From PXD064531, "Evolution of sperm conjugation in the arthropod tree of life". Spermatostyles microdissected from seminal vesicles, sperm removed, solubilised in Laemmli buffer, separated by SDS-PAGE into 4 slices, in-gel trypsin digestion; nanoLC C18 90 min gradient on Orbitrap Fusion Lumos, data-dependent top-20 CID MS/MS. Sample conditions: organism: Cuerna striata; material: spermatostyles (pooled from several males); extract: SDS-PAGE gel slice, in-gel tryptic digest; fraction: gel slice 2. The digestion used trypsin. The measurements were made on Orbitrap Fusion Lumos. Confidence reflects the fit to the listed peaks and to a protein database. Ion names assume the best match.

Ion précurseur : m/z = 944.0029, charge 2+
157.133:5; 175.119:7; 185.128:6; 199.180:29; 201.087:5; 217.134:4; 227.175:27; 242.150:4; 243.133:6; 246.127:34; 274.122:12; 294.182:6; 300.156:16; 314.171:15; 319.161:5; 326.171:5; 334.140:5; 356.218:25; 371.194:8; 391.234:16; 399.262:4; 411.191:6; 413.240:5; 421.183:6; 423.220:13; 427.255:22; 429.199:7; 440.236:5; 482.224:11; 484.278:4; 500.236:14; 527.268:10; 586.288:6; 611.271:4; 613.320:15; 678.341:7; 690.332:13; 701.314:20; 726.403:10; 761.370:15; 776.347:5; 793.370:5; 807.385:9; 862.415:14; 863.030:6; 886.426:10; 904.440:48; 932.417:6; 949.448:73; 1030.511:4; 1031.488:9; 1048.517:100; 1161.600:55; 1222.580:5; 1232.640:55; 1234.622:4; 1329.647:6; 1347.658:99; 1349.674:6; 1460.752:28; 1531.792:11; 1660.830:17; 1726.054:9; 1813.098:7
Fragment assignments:
175.119	y1
440.236	y3
527.268	y4
690.332	y5
761.370	y6
862.415	y7
949.448	y8
1048.517	y9
1161.600	y10
1232.640	y11
1347.658	y12
1460.752	y13
1531.792	y14
1660.830	y15
227.175	b2
356.218	b3
427.255	b4
726.403	b7
932.417	y8-NH3
1030.511	y9-H2O
1031.488	y9-NH3
1329.647	y12-H2O
199.180	a2
399.262	a4
157.133	AI-CO internal
185.128	AI internal
201.087	EA internal
243.133	IE internal
300.156	AID internal
314.171	IEA internal
371.194	AIDA internal
413.240	IDAI internal
429.199	EAID internal
Shortlist:
#1 IIEAIDAIVSTAYSHQR, secure, 99%
Modifications: none | Elemental formula: C83H135N23O27 | Share of listed intensity explained: 70% | Bond coverage: 14 of 16 | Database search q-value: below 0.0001 | Observed mass: 1885.991 Da